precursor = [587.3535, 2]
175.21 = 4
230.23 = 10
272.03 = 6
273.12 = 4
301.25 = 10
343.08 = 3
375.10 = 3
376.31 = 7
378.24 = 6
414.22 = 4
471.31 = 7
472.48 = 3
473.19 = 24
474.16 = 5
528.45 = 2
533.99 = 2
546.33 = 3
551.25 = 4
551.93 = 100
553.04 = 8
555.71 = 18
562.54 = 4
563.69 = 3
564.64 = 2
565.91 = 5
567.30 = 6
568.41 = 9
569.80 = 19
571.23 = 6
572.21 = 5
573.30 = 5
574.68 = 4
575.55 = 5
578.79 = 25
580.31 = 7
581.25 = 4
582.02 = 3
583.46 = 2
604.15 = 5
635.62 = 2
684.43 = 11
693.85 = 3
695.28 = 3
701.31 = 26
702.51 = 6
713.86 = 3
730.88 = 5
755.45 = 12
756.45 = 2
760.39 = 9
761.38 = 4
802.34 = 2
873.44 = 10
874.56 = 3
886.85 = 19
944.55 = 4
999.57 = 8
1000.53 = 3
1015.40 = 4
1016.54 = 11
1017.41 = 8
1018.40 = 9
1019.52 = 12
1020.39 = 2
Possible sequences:
- [TMT6plex]-ALGVNAMLR [0.99]
Formula: C48[13C]4H93N14[15N]O13S
Monoisotopic mass: 1172.6903 Da
Intensity explained: 23%
Bonds covered: 6 of 8
Measured neutral mass: 1172.692 Da
Residues whose order the peaks leave open: V4-N5, M7-L8
Ion assignments: 175.21 is y1; 301.25 is b1; 414.22 is b2; 471.31 is b3; 472.48 is b3 M+1; 473.19 is y4-NH3; 474.16 is y4-NH3 M+1; 684.43 is b5; 755.45 is b6; 756.45 is b6 M+1; 760.39 is y7; 761.38 is y7 M+1; 873.44 is y8; 874.56 is y8 M+1; 999.57 is b8; 1000.53 is b8 M+1

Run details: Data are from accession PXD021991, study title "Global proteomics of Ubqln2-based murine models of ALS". Species listed for the study: Homo sapiens and Mus musculus. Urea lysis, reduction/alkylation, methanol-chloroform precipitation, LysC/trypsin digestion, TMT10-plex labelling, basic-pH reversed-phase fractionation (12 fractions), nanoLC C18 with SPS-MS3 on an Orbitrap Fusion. Experimental condition: material: hippocampus; tmt channels: Ubqln2 knockout and wild type littermates mixed; method: TMT10-plex SPS-MS3, Orbitrap Fusion; fraction: 3. The protein sample was treated with trypsin for digestion. Fragmentation was done with CID. MS2 resolution: low (0.5 m/z tolerance).